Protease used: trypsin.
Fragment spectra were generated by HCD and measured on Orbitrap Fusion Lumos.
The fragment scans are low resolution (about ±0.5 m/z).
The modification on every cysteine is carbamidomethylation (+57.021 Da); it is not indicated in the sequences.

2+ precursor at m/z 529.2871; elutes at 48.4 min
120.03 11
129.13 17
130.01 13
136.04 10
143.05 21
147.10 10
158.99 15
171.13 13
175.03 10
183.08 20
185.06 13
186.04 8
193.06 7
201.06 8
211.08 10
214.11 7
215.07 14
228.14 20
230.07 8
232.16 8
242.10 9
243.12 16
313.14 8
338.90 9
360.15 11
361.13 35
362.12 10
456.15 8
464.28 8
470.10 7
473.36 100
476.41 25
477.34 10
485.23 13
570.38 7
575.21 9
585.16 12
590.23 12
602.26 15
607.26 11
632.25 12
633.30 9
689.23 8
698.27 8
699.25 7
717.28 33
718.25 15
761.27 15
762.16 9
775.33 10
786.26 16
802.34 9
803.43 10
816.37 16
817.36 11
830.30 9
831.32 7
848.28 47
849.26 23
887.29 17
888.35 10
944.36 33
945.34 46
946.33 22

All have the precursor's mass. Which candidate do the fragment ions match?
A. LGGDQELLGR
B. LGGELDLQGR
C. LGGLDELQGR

Chosen: C (LGGLDELQGR). Matched b and y ions: 7 for A, 12 for B and 14 for C.

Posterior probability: 99%
Marked peaks: 143.05 is a2, 171.13 is b2, 175.03 is y1, 214.11 is y2-H2O, 215.07 is y2-NH3, 228.14 is b3, 232.16 is y2, 313.14 is a4, 360.15 is y3, 473.36 is y4, 585.16 is b6, 602.26 is y5, 698.27 is b7, 717.28 is y6, 718.25 is y6 M+1, 830.30 is y7, 887.29 is y8, 888.35 is y8 M+1, 944.36 is y9